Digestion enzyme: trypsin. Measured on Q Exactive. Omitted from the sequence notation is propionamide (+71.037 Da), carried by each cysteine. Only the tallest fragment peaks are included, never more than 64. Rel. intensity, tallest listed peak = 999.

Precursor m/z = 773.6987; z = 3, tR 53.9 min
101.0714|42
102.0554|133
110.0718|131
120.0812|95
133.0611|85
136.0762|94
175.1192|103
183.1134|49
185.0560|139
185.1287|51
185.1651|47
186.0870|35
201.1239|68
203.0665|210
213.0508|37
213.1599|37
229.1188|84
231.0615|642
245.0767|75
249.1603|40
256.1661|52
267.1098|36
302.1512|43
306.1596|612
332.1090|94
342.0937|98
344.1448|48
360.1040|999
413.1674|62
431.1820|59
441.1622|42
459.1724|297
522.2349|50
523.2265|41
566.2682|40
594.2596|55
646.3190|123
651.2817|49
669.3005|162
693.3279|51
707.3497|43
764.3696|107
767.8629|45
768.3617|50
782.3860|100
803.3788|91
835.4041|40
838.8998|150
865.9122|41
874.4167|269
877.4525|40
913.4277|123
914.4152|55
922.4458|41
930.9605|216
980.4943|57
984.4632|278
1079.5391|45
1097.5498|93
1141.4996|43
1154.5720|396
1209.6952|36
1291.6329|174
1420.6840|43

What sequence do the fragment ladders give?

The precursor is at m/z 773.6987, its charge is 3+, and its neutral mass is 2318.074 Da.

y ions, from the C-terminus, starting at water plus a proton (19.018):
y1 175.1192: +156.1014 = R
y2 306.1596: +131.0404 = M
y4 522.2349: +216.0753 = maybe D + T, or E + S; order not shown
y5 669.3005: +147.0656 = F
y6 782.3860: +113.0855 = L/I
y7 913.4277: +131.0417 = M
y8 984.4632: +71.0355 = A
y9 1097.5498: +113.0866 = L/I
y10 1154.5720: +57.0222 = G
y11 1291.6329: +137.0609 = H
y12 1420.6840: +129.0511 = E
Final y -> MH+: 898.40 = a gap, left open

b ladder, read from the N-terminal end, beginning with a proton (1.007):
b2 231.0615: +230.0542 = tentatively D + D
b3 360.1040: +129.0425 = E
b4 459.1724: +99.0684 = V

Given the precursor mass, the b ion at 459.1724 and the y ion at 1420.6840 break bonds that are 440.23 apart: a gap, left open

Sequence with mass gaps: [230.0542]EV[440.23]EHGLAMLF[216.0753]MR. L = Leu or Ile.

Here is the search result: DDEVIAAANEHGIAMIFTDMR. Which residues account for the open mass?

DD accounts for the 230.0542 gap (calc. 230.054).
IAAAN accounts for the 440.23 gap (calc. 440.238).
TD accounts for the 216.0753 gap (calc. 216.075).
Whole peptide: calculated 2318.067 Da, measured 2318.074.

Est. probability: 99%
Fragment matches: 175.1192 = y1; 306.1596 = y2; 522.2349 = y4; 669.3005 = y5; 782.3860 = y6; 913.4277 = y7; 984.4632 = y8; 1097.5498 = y9; 1154.5720 = y10; 1291.6329 = y11; 646.3190 = y11++; 1420.6840 = y12; 767.8629 = y13++; 803.3788 = y14++; 838.8998 = y15++; 874.4167 = y16++; 930.9605 = y17++; 980.4943 = y18++; 231.0615 = b2; 360.1040 = b3; 459.1724 = b4; 764.3696 = y6-H2O; 1079.5391 = y9-H2O; 865.9122 = y16-NH3++; 922.4458 = y17-NH3++; 213.0508 = b2-H2O; 342.0937 = b3-H2O; 441.1622 = b4-H2O; 203.0665 = a2; 332.1090 = a3; 185.1287 = int. IA; 185.1651 = int. VI-CO; 186.0870 = int. AN; 201.1239 = int. EV-CO; 213.1599 = int. VI; 229.1188 = int. EV; 245.0767 = int. DE; 256.1661 = int. IAA; 267.1098 = int. EH; 344.1448 = int. DEV; 102.0554 = imm. E; 110.0718 = imm. H; 120.0812 = imm. F; 768.3617 = y13++ 13C